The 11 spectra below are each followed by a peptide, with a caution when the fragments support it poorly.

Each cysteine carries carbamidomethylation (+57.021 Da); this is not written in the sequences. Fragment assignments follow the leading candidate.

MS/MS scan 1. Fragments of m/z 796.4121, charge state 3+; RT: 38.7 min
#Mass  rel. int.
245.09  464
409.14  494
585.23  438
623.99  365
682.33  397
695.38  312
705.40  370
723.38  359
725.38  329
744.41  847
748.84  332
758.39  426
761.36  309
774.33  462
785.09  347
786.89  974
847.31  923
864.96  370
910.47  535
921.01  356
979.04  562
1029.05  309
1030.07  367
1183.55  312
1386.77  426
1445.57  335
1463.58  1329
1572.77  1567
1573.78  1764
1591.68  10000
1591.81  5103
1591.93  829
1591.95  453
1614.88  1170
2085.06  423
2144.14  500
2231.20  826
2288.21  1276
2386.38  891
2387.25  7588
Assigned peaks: none made
Top hit: none found

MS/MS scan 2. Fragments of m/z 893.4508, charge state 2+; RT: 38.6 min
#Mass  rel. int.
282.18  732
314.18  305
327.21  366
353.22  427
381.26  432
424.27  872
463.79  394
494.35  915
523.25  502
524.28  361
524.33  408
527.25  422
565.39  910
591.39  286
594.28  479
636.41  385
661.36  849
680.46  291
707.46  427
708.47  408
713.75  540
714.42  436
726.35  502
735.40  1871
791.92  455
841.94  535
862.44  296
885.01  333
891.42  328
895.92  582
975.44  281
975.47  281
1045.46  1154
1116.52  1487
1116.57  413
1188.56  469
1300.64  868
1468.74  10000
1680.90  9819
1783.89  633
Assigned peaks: none made
Top hit: no confident match

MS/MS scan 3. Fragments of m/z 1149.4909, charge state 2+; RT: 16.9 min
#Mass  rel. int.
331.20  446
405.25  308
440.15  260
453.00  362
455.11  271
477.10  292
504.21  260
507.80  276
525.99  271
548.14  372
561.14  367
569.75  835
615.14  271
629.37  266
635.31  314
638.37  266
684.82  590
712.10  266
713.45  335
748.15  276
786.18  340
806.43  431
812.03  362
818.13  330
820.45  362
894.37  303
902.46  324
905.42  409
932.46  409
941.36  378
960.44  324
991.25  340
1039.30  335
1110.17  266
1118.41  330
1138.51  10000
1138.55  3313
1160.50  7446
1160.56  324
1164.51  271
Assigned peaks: none made
Top hit: unassigned

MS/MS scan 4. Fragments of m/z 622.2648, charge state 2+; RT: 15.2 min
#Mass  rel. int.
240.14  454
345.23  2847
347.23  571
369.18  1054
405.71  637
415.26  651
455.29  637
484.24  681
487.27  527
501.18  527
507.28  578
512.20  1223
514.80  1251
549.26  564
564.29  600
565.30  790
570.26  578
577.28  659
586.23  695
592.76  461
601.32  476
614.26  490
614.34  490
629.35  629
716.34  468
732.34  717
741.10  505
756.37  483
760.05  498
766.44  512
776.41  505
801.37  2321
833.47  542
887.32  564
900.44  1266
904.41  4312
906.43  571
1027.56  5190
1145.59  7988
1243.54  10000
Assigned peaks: none made
Top hit: none found

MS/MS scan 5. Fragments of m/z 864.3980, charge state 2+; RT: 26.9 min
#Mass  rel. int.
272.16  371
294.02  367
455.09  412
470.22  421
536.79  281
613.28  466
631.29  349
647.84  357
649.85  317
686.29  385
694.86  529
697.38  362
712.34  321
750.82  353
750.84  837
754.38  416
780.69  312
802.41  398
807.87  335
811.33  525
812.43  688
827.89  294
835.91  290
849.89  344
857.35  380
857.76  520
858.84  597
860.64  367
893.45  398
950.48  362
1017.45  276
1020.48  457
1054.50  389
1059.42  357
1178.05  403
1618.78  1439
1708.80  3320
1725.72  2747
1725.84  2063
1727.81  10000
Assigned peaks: b11++ (631.29); y12++ (750.84); y6 (754.38); y8 (1020.48)
Top hit: INSEYTEHLSSYER - 70% / other - 30%

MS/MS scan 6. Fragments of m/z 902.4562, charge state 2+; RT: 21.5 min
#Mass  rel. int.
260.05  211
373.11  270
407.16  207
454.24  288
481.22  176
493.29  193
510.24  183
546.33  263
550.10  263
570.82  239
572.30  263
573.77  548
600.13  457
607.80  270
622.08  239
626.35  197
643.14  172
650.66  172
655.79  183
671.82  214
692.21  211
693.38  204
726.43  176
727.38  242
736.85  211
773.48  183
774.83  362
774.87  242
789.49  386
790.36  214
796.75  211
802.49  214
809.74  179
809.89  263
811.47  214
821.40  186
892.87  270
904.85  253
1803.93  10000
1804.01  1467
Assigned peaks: none made
Top hit: unassigned

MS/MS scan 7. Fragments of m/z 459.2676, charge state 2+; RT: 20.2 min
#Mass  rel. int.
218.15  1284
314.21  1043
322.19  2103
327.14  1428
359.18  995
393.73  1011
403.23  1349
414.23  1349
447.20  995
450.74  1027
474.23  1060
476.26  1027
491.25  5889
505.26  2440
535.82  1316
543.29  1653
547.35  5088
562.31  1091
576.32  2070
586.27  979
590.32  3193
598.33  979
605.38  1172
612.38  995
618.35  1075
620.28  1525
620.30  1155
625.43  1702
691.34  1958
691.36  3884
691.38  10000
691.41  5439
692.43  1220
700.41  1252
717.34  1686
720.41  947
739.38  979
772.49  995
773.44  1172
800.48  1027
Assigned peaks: y2 (218.15); y5-NH3 (474.23); y5 (491.25); y6 (590.32); y7 (691.36)
Top hit: IITVGTDAK - 80% / other - 20%

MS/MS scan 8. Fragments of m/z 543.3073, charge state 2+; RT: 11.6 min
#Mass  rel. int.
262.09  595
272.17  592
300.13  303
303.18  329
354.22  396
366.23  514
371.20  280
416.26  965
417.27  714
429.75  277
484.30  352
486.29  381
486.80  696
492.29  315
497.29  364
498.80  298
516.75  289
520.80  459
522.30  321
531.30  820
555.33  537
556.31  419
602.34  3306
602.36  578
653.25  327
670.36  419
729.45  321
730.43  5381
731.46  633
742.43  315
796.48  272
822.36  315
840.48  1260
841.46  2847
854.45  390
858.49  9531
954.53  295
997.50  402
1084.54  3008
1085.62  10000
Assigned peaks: none made
Top hit: no confident match

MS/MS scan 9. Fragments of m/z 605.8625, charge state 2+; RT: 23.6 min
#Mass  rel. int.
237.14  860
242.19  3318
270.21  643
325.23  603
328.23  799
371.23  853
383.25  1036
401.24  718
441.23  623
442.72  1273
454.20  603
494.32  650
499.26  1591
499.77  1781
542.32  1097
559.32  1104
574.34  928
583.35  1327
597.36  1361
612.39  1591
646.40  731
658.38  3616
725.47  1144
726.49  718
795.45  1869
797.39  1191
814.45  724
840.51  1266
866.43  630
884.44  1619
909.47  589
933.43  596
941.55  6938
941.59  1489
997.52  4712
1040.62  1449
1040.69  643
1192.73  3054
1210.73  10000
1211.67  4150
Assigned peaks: none made
Top hit: no peptide assigned

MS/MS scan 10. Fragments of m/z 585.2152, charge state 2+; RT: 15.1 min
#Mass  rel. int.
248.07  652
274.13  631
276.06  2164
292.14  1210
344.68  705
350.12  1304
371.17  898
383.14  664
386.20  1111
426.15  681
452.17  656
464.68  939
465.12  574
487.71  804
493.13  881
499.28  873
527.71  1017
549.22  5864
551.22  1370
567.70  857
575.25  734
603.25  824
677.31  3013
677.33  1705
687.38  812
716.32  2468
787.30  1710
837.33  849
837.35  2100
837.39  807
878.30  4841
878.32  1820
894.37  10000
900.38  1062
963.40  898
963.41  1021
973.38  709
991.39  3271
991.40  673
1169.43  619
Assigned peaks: none made
Top hit: no confident match

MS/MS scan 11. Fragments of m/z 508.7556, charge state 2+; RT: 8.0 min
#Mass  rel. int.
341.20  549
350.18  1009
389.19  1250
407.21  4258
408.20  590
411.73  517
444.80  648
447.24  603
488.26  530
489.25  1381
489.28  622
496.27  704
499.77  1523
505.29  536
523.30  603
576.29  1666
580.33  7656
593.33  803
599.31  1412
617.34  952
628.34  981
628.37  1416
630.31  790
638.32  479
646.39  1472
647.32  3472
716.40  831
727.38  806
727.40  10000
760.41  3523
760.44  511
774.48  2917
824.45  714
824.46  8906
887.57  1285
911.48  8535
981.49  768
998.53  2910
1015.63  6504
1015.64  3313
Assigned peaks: none made
Top hit: unidentified

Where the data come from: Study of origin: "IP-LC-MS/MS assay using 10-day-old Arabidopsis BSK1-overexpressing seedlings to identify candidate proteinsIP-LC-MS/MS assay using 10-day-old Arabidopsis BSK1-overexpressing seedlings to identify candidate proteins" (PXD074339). Organism of origin: Arabidopsis thaliana. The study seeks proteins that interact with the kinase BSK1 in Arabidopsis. Conditions of this sample: material: seedlings; time: 10 days; extract: anti-GFP immunoprecipitation. Digestion protease: trypsin. These are CID spectra acquired on timsTOF Pro.